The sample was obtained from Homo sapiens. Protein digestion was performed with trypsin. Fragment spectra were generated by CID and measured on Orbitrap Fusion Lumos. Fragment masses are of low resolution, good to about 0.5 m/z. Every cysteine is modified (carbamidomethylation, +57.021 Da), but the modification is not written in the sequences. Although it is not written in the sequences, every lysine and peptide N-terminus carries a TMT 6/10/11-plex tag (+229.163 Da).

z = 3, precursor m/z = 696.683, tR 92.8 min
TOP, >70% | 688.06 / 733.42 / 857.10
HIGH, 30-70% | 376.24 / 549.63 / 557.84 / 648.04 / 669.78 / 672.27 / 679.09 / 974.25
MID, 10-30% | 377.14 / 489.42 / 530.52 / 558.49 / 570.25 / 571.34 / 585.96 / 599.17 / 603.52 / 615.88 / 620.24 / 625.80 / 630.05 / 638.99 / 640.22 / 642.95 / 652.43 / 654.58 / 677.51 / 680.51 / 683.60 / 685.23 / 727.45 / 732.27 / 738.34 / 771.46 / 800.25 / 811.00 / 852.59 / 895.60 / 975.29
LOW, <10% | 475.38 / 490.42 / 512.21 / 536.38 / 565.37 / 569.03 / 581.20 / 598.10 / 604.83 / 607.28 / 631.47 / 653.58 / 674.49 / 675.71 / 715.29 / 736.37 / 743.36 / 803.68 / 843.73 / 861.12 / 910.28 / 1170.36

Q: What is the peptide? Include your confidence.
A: AS(+79.97)S(+79.97)PELPVSVENIK
Confidence: strong
Also possible: none found

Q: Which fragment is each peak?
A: {"376.24": "y1", "377.14": "y1 M+1", "489.42": "y2", "536.38": "b7²⁺", "557.84": "y8²⁺", "585.96": "b8²⁺", "603.52": "y3", "607.28": "a3", "630.05": "b10-H3PO4²⁺", "679.09": "y10²⁺ or b10²⁺", "727.45": "y11²⁺", "732.27": "b4 or y4", "743.36": "b11²⁺", "800.25": "b12²⁺", "811.00": "y12²⁺", "857.10": "b13²⁺", "861.12": "b5", "974.25": "b6", "975.29": "b6 M+1", "1170.36": "b8"}